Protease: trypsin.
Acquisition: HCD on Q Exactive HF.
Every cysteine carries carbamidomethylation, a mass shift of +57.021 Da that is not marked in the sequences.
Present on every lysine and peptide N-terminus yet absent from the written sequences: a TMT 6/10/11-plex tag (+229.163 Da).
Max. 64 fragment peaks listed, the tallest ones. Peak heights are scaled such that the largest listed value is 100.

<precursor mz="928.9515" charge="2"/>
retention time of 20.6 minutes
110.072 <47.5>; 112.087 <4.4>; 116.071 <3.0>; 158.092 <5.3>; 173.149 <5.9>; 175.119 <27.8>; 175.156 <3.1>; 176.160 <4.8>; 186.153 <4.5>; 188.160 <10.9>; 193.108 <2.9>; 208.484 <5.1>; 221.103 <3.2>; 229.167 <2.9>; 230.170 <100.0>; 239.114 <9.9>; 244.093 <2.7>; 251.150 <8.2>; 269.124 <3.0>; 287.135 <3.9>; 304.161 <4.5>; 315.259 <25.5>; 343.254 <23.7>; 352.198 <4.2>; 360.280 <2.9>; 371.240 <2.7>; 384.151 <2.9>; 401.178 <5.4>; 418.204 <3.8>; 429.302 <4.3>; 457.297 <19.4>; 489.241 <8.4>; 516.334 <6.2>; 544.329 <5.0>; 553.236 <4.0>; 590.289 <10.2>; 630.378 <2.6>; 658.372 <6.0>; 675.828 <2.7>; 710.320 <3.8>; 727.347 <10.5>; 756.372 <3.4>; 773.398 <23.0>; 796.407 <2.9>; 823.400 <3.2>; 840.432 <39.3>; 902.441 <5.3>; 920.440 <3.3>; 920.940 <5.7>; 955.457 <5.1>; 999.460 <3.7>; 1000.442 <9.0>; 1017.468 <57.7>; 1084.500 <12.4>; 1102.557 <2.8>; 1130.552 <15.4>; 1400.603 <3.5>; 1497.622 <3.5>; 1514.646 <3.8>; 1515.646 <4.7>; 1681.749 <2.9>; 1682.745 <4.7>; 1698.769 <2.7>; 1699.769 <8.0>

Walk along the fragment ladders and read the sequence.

From precursor m/z 928.9515 and charge 2+, the neutral mass comes to 1855.888 Da.

For the y series, read from the C-terminus and start from water plus a proton (19.018):
y1 175.119: +156.101 = R
y2 304.161: +129.042 = E
y3 418.204: +114.043 = N
y4 489.241: +71.037 = A
y5 590.289: +101.048 = T
y6 727.347: +137.058 = H
y7 840.432: +113.085 = L/I
y8 955.457: +115.025 = D
y9 1084.500: +129.043 = E
y 1400.603: +316.103 = residues left unassigned
y 1514.646: +114.043 = N
The last y ion falls 342.25 short of MH+, which corresponds to L/I with the terminal +229.16

b series | from N-terminus | start H+ (1.007):
b1 343.254: +342.247 = L/I with the terminal +229.16
b2 457.297: +114.043 = N
b3 544.329: +87.032 = S
b4 658.372: +114.043 = N
b5 773.398: +115.026 = D
b6 902.441: +129.043 = E
b7 1017.468: +115.027 = D
b8 1130.552: +113.084 = L/I

matched_peptide = LNSNDEDIHTANER; calculated_mass = 1855.886 Da. Caveat: nothing in these steps tells L from I.

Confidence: very strong
Matched peaks: imm. H (110.072) | imm. R-NH3 (112.087) | y_1-NH3+ (158.092) | y_1+ (175.119) | int. HT-H2O (221.103) | tag ion (230.170) | int. HT (239.114) | int. NE (244.093) | int. IH (251.150) | y_2-NH3+ (287.135) | y_2+ (304.161) | a_1+ (315.259) | b_1+ (343.254) | int. IHT (352.198) | y_3-NH3+ (401.178) | y_3+ (418.204) | a_2+ (429.302) | b_2+ (457.297) | y_4+ (489.241) | a_3+ (516.334) | b_3+ (544.329) | y_5+ (590.289) | a_4+ (630.378) | b_4+ (658.372) | b_10-H2O++ (675.828) | y_6-NH3+ (710.320) | y_6+ (727.347) | b_5-NH3+ (756.372) | b_5+ (773.398) | y_7-NH3+ (823.400) | y_7+ (840.432) | b_6+ (902.441) | precursor-NH3++ (920.440) | precursor-NH3++ iso1 (920.940) | y_8+ (955.457) | b_7-H2O+ (999.460) | b_7-NH3+ (1000.442) | b_7+ (1017.468) | y_9+ (1084.500) | a_8+ (1102.557) | b_8+ (1130.552) | y_12+ (1400.603) | y_13-NH3+ (1497.622) | y_13+ (1514.646) | y_13+ iso1 (1515.646)